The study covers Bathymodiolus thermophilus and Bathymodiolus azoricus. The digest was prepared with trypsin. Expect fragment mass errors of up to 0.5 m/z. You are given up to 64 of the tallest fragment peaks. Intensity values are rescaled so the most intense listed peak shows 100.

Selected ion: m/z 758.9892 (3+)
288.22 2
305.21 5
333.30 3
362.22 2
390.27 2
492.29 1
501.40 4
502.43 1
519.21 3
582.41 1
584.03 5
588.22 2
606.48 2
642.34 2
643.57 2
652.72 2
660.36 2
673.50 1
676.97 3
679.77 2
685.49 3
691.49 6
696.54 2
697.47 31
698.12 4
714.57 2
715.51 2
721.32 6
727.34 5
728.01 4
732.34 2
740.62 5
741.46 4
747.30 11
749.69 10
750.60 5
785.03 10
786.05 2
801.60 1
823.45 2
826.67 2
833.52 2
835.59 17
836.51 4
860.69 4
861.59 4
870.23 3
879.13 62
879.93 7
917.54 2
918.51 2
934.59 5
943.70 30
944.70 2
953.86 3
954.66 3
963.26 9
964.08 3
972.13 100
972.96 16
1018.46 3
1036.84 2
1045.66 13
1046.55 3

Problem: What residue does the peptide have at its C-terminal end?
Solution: It is arginine (R).

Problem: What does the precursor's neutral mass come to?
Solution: 2273.946 Da, from (m/z − 1.00728) × 3.

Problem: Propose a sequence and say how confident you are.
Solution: GGAFGESTDTADYAVHNYEDR
Estimated probability: 0.99

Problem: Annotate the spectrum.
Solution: y6 = 833.52, y11++ = 676.97, y12++ = 727.34, y13++ = 785.03, y14++ = 835.59, y15++ = 879.13, y16++ = 943.70, y17++ = 972.13, y18++ = 1045.66, y18+++ = 697.47, b4 = 333.30, b6 = 519.21, b7-H2O = 588.22, y17-H2O++ or y17-NH3++ = 963.26

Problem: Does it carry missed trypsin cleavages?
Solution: The peptide contains none.